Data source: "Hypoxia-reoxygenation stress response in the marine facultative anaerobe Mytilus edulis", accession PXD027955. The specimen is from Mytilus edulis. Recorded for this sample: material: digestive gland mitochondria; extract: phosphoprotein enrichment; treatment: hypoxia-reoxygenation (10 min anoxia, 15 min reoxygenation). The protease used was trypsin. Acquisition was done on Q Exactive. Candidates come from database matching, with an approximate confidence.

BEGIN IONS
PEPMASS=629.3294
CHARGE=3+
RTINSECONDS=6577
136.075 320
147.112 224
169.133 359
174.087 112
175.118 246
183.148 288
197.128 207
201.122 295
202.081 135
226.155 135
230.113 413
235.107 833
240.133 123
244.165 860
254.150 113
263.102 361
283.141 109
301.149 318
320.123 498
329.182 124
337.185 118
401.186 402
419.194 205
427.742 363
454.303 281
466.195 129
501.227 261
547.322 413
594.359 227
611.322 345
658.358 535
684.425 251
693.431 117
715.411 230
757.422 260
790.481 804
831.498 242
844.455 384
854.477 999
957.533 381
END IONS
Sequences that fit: {"DFGVTQVGDIPVGM(+15.99)PIPK": "firm"}
Theoretical neutral mass: 1884.9655 Da
Cleavages seen: 9 of 17
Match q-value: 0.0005
Organism: Mytilus edulis
Measured neutral mass: 1884.966 Da
Order not shown by the fragments: D1-F2, T5-I10, G13-M14, P15-I16
Fragment annotation: 147.112 y1; 244.165 y2; 454.303 y4; 658.358 y6; 757.422 y7; 854.477 y8; 427.742 y8^2+; 263.102 b2; 320.123 b3; 419.194 b4; 226.155 y2-H2O; 594.359 y6-CH4SO; 693.431 y7-CH4SO; 790.481 y8-CH4SO; 611.322 y12-NH3^2+; 235.107 a2; 169.133 internal-PV-CO; 197.128 internal-PV; 201.122 internal-VT; 230.113 internal-TQ; 254.150 internal-PVG; 329.182 internal-VTQ; 401.186 internal-PVGM(+15.99)